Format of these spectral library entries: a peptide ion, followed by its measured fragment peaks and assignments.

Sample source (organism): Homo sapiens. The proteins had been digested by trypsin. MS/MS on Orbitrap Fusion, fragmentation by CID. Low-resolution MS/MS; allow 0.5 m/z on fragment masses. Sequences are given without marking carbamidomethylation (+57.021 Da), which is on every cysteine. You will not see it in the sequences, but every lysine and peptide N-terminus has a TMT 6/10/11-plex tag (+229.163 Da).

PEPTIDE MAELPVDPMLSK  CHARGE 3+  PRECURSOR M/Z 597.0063
229.2	2	?
289.2	2	?
312.1	5	?
313.1	2	?
314.1	2	?
342.1	2	?
375.3	1	?
376.2	33	y1+
377.2	9	y1+ isotope
394.0	8	?
402.9	46	y5++
403.9	2	?
421.8	2	?
429.1	4	?
435.9	2	?
451.4	4	?
457.0	1	?
460.4	13	y6++
461.3	6	?
462.6	6	?
463.3	51	y2+
464.3	10	y2+ isotope
465.3	3	?
473.8	1	?
474.6	2	?
493.2	2	?
542.0	34	b8++
543.4	2	?
558.6	16	y8++
559.7	3	?
561.2	3	b3+
575.4	2	?
576.6	22	?
577.7	5	?
585.3	16	?
587.2	2	?
591.0	6	prec-H2O+++
591.7	3	?
607.5	13	b9++
608.2	10	?
650.5	4	?
651.9	2	?
664.2	100	b10++
665.7	2	?
674.3	19	b4+
675.4	7	b4+ isotope
693.0	2	?
698.7	6	?
707.8	75	b11++
709.8	2	?
740.7	2	?
804.4	6	y5+
805.2	4	?
863.2	1	?
870.5	9	b6+
871.3	4	?
872.5	4	?
940.2	2	?
985.5	26	b7+
986.5	11	b7+ isotope
987.5	7	?
1213.6	2	b9+
1214.5	2	b9+ isotope
1215.3	1	?
How sure: secure, 99%

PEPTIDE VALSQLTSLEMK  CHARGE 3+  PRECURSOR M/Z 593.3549
330.2	1	?
375.3	2	?
376.2	26	y1+
377.2	4	y1+ isotope
419.0	1	?
421.3	3	b6++
431.1	1	?
462.9	2	b7-H2O++
469.3	1	?
471.9	9	b7++
489.3	2	?
497.4	11	?
506.4	14	b8-H2O++
507.3	29	y2+
508.3	4	y2+ isotope
513.4	2	b3+
515.3	3	b8++
553.7	1	?
562.0	2	?
563.0	58	b9-H2O++
564.1	3	?
572.0	22	b9++
581.5	8	?
582.7	1	?
584.1	1	?
587.4	4	?
618.3	3	?
627.3	2	?
628.0	1	?
635.3	2	?
636.5	100	b10++ or y3+
638.6	1	?
702.1	29	b11++
728.4	2	b5+
749.5	3	y4+
759.2	1	?
836.6	4	y5+
841.8	4	?
942.6	3	b7+
943.7	2	b7+ isotope
1011.6	3	b8-H2O+
1012.6	1	b8-H2O+ isotope
1029.6	2	b8+
How sure: secure, 99%

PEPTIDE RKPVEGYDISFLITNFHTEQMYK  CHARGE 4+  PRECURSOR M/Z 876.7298
376.4	11	y1+
534.9	33	b5++
539.3	32	y2+
540.3	14	y2+ isotope
574.5	19	?
583.3	18	y7++
584.8	9	?
670.3	29	y3+
671.3	12	y3+ isotope
687.9	9	?
693.6	18	?
702.3	50	b8++
702.9	62	?
717.2	14	?
725.7	9	?
731.4	11	?
758.7	13	?
780.7	50	b16+++
793.5	10	?
798.7	34	?
802.5	17	b10++
811.9	17	?
815.4	9	?
817.1	15	?
820.8	13	y11++
824.5	11	?
826.4	41	b17+++
845.2	37	?
854.5	23	?
860.0	55	b18+++
860.8	10	?
861.7	21	?
863.4	16	?
868.1	60	?
897.1	26	?
897.8	10	?
902.9	27	?
927.4	42	y5+
928.5	21	y5+ isotope
932.4	27	b12++
933.1	43	?
939.7	11	?
940.5	12	?
945.8	64	b20+++
983.7	13	?
989.4	80	b13++ or b21+++
990.4	15	?
1028.5	35	y6+
1029.6	21	y6+ isotope
1030.5	13	?
1031.3	11	?
1038.2	9	?
1040.4	13	?
1044.0	32	?
1049.5	10	?
1051.4	36	y15++
1096.5	11	b15++
1097.2	57	?
1110.8	32	?
1116.5	30	?
1156.2	10	?
1165.6	20	y7+
1166.7	10	y7+ isotope
1170.7	100	?
How sure: secure, 99%